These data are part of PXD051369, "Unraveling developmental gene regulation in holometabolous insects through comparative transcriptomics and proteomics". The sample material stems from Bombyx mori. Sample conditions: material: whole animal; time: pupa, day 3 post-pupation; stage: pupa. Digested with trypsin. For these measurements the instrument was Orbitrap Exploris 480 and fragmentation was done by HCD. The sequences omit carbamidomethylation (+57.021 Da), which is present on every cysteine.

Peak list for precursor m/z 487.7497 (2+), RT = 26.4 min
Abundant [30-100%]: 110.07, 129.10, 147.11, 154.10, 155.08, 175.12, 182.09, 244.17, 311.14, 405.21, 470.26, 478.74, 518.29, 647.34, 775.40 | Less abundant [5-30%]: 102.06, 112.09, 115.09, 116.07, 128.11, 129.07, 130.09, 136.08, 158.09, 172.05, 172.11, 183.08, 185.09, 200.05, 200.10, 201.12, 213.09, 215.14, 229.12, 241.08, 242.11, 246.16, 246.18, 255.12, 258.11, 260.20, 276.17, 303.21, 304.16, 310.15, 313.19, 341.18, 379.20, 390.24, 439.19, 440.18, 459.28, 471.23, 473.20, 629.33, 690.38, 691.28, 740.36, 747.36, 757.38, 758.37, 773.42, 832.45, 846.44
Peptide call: QAQELTER - 99%
Formula: C39H67N13O16; Calculated mass: 973.4829 Da; Explained intensity: 56%; Backbone bonds with an ion: 7 of 7; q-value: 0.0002; Precursor neutral mass: 973.485 Da
Fragment matches:
102.06 imm. E
112.09 imm. R-NH3
158.09 y1-NH3
172.11 a2
175.12 y1
182.09 b2-H2O
183.08 b2-NH3
200.10 b2
215.14 LT internal
258.11 QE internal
304.16 y2
310.15 b3-H2O
311.14 b3-NH3
379.20 y6-H2O²⁺
405.21 y3
439.19 b4-H2O
440.18 b4-NH3
478.74 precursor-H2O²⁺
518.29 y4
629.33 y5-H2O
647.34 y5
758.37 y6-NH3
775.40 y6
846.44 y7